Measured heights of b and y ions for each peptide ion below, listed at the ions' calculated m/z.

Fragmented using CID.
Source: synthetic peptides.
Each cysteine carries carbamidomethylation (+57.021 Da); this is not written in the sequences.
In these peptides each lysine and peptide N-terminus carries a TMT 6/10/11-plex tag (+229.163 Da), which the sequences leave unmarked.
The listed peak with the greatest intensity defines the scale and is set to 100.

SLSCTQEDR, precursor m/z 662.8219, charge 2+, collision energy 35
290.146=28 [y(2)]
317.202=17 [b(1)]
419.188=9 [y(3)]
430.286=15 [b(2)]
448.182=2 [y(7)^2]
517.318=15 [b(3)]
547.247=6 [y(4)]
648.295=21 [y(5)]
677.349=11 [b(4)]
778.397=9 [b(5)]
808.325=13 [y(6)]
895.357=19 [y(7)]
906.455=30 [b(6)]
1008.441=15 [y(8)]
1035.498=74 [b(7)]
1150.525=100 [b(8)]

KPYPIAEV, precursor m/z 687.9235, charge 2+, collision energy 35
318.166=1 [y(3)]
472.802=9 [b(4)^2]
528.303=18 [y(5)]
529.344=95 [b(5)^2]
564.863=62 [b(6)^2]
587.428=48 [b(1)]
629.384=100 [b(7)^2]
788.419=15 [y(7)]
847.544=22 [b(3)]
1057.681=6 [b(5)]
1128.718=6 [b(6)]

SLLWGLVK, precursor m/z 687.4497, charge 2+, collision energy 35
317.202=21 [b(1)]
376.276=83 [y(1)]
416.268=3 [y(5)^2]
430.286=51 [b(2)]
475.344=38 [y(2)]
529.352=4 [y(7)^2]
543.370=90 [b(3)]
588.428=30 [y(3)]
645.450=100 [y(4)]
729.450=44 [b(4)]
786.471=34 [b(5)]
831.529=100 [y(5)]
899.555=35 [b(6)]
944.613=36 [y(6)]
998.624=42 [b(7)]
1057.697=16 [y(7)]

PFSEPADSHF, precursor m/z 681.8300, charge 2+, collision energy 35
288.624=2 [y(5)^2]
303.145=14 [y(2)]
337.151=2 [y(6)^2]
390.177=25 [y(3)]
401.672=1 [y(7)^2]
445.188=2 [y(8)^2]
474.291=7 [b(2)]
505.204=6 [y(4)]
518.722=4 [y(9)^2]
561.323=13 [b(3)]
576.241=18 [y(5)]
599.291=94 [b(9)^2]
673.294=47 [y(6)]
690.366=45 [b(4)]
787.419=2 [b(5)]
858.456=13 [b(6)]
889.369=5 [y(8)]
973.483=100 [b(7)]
1060.515=70 [b(8)]

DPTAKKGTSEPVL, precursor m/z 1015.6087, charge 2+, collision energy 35
345.197=6 [b(1)]
664.929=3 [b(6)^2]
693.440=1 [b(7)^2]
743.963=2 [b(8)^2]
744.464=2 [y(10)^2]
787.479=6 [b(9)^2]
843.514=100 [y(12)^2]
852.001=29 [b(10)^2]
900.527=5 [b(11)^2]
950.061=22 [b(12)^2]
971.593=3 [b(5)]
1059.625=3 [y(8)]
1416.883=2 [y(9)]
1686.020=8 [y(12)]
1702.994=1 [b(10)]

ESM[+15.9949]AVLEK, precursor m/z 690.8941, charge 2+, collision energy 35
359.213=43 [b(1)]
376.276=100 [y(1)]
446.245=20 [b(2)]
505.318=40 [y(2)]
593.280=16 [b(3)]
618.402=72 [y(3)]
664.317=20 [b(4)]
717.471=31 [y(4)]
763.386=48 [b(5)]
788.508=32 [y(5)]
876.470=33 [b(6)]
935.543=9 [y(6)]
1005.512=61 [b(7)]
1022.575=41 [y(7)]

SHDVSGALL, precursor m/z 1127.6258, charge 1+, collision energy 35
454.261=6 [b(2)]
569.288=57 [b(3)]
668.357=27 [b(4)]
755.389=16 [b(5)]
811.431=7 [y(8)]
812.410=23 [b(6)]
883.447=83 [b(7)]
996.531=100 [b(8)]

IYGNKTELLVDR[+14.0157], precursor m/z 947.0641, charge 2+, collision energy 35
304.162=2 [y(2)]
343.254=15 [b(1)]
403.230=2 [y(3)]
506.318=9 [b(2)]
516.314=4 [y(4)]
563.339=2 [b(3)]
568.347=2 [b(6)^2]
608.877=1 [y(8)^2]
629.398=17 [y(5)]
632.869=14 [b(7)^2]
665.898=3 [y(9)^2]
677.382=3 [b(4)]
689.411=20 [b(8)^2]
694.409=8 [y(10)^2]
745.953=50 [b(9)^2]
758.441=5 [y(6)]
775.941=36 [y(11)^2]
795.487=26 [b(10)^2]
853.000=100 [b(11)^2]
859.488=20 [y(7)]
1034.640=8 [b(5)]
1135.688=4 [b(6)]
1216.746=4 [y(8)]
1264.730=20 [b(7)]
1330.789=5 [y(9)]
1377.814=5 [b(8)]
1387.811=19 [y(10)]
1490.898=5 [b(9)]
1550.874=26 [y(11)]
1589.967=5 [b(10)]
1704.994=66 [b(11)]

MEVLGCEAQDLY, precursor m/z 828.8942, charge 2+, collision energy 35
295.165=1 [y(2)]
361.211=2 [b(1)]
410.192=2 [y(3)]
490.253=6 [b(2)]
538.251=2 [y(4)]
589.322=29 [b(3)]
609.288=4 [y(5)]
702.406=36 [b(4)]
738.330=100 [y(6)]
759.427=6 [b(5)]
898.361=2 [y(7)]
919.458=29 [b(6)]
955.383=12 [y(8)]
1048.500=17 [b(7)]
1068.467=12 [y(9)]
1119.538=17 [b(8)]
1167.535=1 [y(10)]
1247.596=9 [b(9)]
1362.623=15 [b(10)]

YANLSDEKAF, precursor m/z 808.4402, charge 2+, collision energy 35
393.234=20 [b(1)]
463.245=2 [y(6)^2]
464.271=12 [b(2)]
576.809=2 [y(8)^2]
578.314=19 [b(3)]
594.381=16 [y(3)]
612.327=2 [y(9)^2]
690.382=68 [b(8)^2]
691.398=23 [b(4)]
723.424=56 [y(4)]
725.901=100 [b(9)^2]
778.430=23 [b(5)]
838.451=8 [y(5)]
893.457=55 [b(6)]
925.483=21 [y(6)]
1022.499=16 [b(7)]
1038.567=11 [y(7)]
1152.610=12 [y(8)]
1223.647=21 [y(9)]

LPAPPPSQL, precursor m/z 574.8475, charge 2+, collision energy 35
260.160=2 [y(2)]
343.254=12 [b(1)]
444.245=3 [y(4)]
511.344=100 [b(3)]
541.298=4 [y(5)]
608.397=5 [b(4)]
638.351=90 [y(6)]
705.450=1 [b(5)]
806.441=13 [y(8)]
889.534=6 [b(7)]

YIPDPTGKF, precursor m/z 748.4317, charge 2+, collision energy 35
393.234=33 [b(1)]
506.318=44 [b(2)]
523.344=2 [y(2)]
552.319=2 [y(8)^2]
580.366=4 [y(3)]
665.892=12 [b(8)^2]
681.413=1 [y(4)]
718.397=83 [b(4)]
778.466=100 [y(5)]
893.493=2 [y(6)]
973.519=1 [b(7)]
990.546=53 [y(7)]
1103.630=6 [y(8)]

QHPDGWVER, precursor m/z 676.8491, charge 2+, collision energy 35
304.162=2 [y(2)]
358.229=19 [b(1)]
382.698=1 [b(5)^2]
403.230=2 [y(3)]
475.738=6 [b(6)^2]
495.288=27 [b(2)]
498.238=4 [y(8)^2]
525.272=3 [b(7)^2]
589.309=6 [y(4)]
592.340=2 [b(3)]
646.331=100 [y(5)]
707.367=64 [b(4)]
761.358=3 [y(6)]
858.410=28 [y(7)]
950.468=3 [b(6)]
995.469=19 [y(8)]
1049.537=3 [b(7)]
1178.579=12 [b(8)]